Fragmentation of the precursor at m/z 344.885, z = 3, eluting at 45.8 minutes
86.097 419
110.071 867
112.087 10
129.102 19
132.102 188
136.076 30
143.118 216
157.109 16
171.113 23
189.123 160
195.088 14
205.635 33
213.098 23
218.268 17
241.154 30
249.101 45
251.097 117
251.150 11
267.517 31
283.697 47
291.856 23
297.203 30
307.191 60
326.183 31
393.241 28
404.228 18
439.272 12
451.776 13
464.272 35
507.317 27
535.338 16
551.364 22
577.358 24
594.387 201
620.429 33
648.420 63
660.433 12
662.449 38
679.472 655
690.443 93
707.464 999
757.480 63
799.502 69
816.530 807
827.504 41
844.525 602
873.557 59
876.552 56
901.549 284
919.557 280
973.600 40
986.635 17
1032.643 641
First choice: RPRALLHGL (near certain, 99%)
Monoisotopic mass: 1031.6352 Da | Bonds covered: 7 of 8 | Protein match: Ubiquitin-associated protein 1-like (UBAP1L, F5GYI3) | Location: 170-178 | Protein's organism: Homo sapiens | Neutral mass: 1031.633 Da
Ions assigned: b6+ 707.46; H immonium 110.07; a7+ 816.53; a6+ 679.47; parent+ 1032.64; b7+ 844.53; L/I immonium 86.10; b8+ 901.55; b5+ 594.39; y1+ 132.10; y2+ 189.12; b6-NH3+ 690.44; a8+ 873.56; y8+ 876.55; b7-NH3+ 827.50; b4-NH3+ 464.27; b3++ 205.64; y3+ 326.18; b4++ 241.15; b3-NH3+ 393.24; b5-NH3+ 577.36; y2-H2O+ 171.11; int(PRALL) 551.36; int(HG) 195.09; y4+ 439.27; int(LH) 251.15; R-NH3 immonium 112.09

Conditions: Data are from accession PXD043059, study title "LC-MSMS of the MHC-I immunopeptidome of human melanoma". The biological material was derived from Homo sapiens. Conditions of this sample: extract: MHC class I immunoprecipitated peptides. The experiment did not involve protease digestion of the sample. Instrument | orbitrap.